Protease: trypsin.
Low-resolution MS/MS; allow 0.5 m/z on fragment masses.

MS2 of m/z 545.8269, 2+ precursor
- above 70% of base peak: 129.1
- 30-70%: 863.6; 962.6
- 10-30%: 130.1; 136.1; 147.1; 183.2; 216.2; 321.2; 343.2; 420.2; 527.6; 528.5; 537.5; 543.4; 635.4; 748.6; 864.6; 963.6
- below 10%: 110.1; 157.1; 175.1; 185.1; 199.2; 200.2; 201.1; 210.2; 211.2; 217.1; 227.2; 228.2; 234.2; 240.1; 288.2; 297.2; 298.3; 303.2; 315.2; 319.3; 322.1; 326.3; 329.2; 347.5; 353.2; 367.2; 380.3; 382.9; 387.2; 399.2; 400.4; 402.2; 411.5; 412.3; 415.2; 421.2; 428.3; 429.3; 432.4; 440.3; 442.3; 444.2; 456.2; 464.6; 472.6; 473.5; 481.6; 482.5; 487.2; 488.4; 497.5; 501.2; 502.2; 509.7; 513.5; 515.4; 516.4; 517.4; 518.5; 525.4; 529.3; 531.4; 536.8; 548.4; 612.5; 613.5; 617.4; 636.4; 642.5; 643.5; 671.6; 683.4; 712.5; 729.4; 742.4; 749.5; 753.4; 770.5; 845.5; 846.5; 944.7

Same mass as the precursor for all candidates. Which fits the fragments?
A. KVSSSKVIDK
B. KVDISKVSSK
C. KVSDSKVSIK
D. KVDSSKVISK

B fits best. Matched b and y fragment ions: 12 for A, 20 for B, 11 for C and 14 for D.

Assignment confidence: high, 99%
Peaks accounted for:
ion	m/z
y1-H2O	129.1
y1	147.1
a2	200.2
b2-H2O	210.2
b2-NH3	211.2
y2-H2O	216.2
b2	228.2
y2	234.2
y3-H2O	303.2
a3	315.2
y3	321.2
b3-NH3	326.3
b3	343.2
y4-H2O	402.2
y4	420.2
y4+i	421.2
a4	428.3
b5-H2O	525.4
y5-NH3	531.4
b5	543.4
y5	548.4
y6-H2O	617.4
y6	635.4
y6+i	636.4
y7	748.6
y7+i	749.5
b7	770.5
y8-H2O	845.5
y8	863.6
y8+i	864.6
y9	962.6
y9+i	963.6